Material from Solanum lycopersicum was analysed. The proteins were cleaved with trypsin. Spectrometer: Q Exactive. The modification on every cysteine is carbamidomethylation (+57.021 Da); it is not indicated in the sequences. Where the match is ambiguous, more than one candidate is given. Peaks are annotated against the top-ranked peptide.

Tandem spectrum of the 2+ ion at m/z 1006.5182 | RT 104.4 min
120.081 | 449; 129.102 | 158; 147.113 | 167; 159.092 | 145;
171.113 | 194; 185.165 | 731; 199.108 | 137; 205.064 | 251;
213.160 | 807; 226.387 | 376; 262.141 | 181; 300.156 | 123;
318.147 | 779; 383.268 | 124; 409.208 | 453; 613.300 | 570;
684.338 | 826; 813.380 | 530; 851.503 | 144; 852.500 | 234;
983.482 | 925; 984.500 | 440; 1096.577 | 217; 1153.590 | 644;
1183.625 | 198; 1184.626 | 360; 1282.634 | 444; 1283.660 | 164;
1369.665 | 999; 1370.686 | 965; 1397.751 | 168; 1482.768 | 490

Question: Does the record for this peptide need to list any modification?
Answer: Yes. Mods: oxidation on M5.

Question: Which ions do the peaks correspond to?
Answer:
m/z 147.113: y1
m/z 262.141: y2
m/z 409.208: y3
m/z 613.300: y5
m/z 684.338: y6
m/z 813.380: y7
m/z 983.482: y9
m/z 1096.577: y10
m/z 1153.590: y11
m/z 1282.634: y12
m/z 1369.665: y13
m/z 213.160: b2
m/z 383.268: b4
m/z 129.102: y1-H2O
m/z 185.165: a2
m/z 171.113: internal LG
m/z 205.064: internal GM(+15.99)
m/z 300.156: internal EGL
m/z 318.147: internal LGM(+15.99)
m/z 120.081: Imm-F

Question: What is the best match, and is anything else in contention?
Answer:
1) VILGM(+15.99)LSEGLGLEAGFFDK	90%

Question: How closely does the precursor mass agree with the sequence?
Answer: The mass error is -5.8 ppm, as the calculated m/z is 1006.5241.

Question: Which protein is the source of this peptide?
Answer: 2-oxoglutarate-dependent dioxygenase 2 (16DOX, Q40131), residues 173 to 191 (other genes whose proteins hold it: 1).